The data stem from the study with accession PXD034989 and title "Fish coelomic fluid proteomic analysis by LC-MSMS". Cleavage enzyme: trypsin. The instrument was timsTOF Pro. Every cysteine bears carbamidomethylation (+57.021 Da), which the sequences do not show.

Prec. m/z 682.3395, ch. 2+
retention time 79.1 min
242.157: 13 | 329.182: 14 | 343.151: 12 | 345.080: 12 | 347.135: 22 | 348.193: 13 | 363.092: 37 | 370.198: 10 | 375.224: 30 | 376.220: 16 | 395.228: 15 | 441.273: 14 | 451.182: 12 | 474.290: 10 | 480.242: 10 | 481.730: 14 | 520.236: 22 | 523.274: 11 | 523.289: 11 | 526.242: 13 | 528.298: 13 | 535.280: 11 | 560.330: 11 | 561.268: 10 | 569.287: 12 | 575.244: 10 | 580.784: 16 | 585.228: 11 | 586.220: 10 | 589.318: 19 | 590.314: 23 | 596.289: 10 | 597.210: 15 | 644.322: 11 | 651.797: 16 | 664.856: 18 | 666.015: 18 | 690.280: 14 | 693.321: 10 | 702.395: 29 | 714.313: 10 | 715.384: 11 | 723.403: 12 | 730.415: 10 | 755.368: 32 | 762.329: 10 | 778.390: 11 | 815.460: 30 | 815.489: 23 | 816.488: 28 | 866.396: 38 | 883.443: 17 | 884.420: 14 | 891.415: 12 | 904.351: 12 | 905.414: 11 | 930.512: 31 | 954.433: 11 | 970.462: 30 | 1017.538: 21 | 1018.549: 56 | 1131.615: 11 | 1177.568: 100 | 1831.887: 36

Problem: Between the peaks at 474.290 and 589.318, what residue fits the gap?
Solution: Delta = 115.028; match: aspartate (D) (residue mass 115.027).

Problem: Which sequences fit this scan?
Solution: SVCSDILDVLDK (prob. 0.99)

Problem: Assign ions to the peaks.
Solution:
| m/z | ion |
|---|---|
| 375.224 | y3 |
| 474.290 | y4 |
| 589.318 | y5 |
| 702.395 | y6 |
| 815.489 | y7 |
| 930.512 | y8 |
| 1017.538 | y9 |
| 1177.568 | y10 |
| 347.135 | b3 |
| 580.784 | y10-NH3²⁺ |
| 363.092 | internal CSD |

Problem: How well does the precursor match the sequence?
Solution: Against the calculated m/z of 682.3423, the error is -4.1 ppm.